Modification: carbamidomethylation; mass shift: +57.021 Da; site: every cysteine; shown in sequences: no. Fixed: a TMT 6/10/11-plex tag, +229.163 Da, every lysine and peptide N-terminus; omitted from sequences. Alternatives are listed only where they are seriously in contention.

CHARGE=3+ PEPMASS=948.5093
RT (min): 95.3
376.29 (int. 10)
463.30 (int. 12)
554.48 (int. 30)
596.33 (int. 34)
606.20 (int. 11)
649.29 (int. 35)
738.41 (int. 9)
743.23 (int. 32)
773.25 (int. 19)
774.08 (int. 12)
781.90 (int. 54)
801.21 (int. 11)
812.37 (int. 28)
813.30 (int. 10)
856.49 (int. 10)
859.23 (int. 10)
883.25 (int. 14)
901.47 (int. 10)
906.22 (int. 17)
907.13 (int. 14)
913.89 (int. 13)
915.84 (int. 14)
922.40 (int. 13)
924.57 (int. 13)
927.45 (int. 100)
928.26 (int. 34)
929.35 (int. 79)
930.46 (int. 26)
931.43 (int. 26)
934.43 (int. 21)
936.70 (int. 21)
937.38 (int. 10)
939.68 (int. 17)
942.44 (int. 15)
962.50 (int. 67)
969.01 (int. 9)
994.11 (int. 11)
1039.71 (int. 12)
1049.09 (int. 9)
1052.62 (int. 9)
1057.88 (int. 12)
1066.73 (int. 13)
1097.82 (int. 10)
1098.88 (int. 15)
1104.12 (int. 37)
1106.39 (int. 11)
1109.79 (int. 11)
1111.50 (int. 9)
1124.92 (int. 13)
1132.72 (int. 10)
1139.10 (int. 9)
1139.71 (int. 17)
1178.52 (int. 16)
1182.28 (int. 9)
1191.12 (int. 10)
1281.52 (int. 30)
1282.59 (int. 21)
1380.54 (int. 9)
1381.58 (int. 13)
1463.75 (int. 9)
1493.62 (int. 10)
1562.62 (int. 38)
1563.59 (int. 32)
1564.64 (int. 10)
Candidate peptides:
1) GPLVFGEPIAAS[-18.0106]LGTDGTHYWSK: 35%
2) GPLVFGEPIAASLGTD[-18.0106]GTHYWSK: 20%
3) GPLVFGEPIAASLGT[-18.0106]DGTHYWSK: 20%
4) GPLVFGEPIAASLGTDGT[-18.0106]HYWSK: 5%
Same sequence; the site is what is uncertain.
Protein match: Dihydropyrimidinase-related protein 1 (Crmp1, P97427) | Residues: 271-293 | Neutral mass: 2842.506 Da
Fragment matches for the leading candidate: y1 at 376.29, y2 at 463.30, y7(2+) at 554.48, b4 at 596.33, y3 at 649.29, b5 at 743.23, y12(2+) at 781.90, y4 at 812.37, y4 isotope at 813.30, b7 at 929.35, b7 isotope at 930.46, prec-H2O(3+) at 942.44, b20(2+) at 1097.82, y19(2+) at 1124.92, b9 at 1139.71, b21(2+) at 1191.12, b11 at 1281.52, b11 isotope at 1282.59, y10 at 1380.54, b13 at 1463.75, y11 at 1493.62, y12 at 1562.62, y12 isotope at 1563.59

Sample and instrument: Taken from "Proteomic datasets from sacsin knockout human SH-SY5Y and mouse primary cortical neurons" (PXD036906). The sample was sourced from Mus musculus. Proteolysis: trypsin. Fragmentation type: CID. MS2 resolution: low (0.5 m/z tolerance).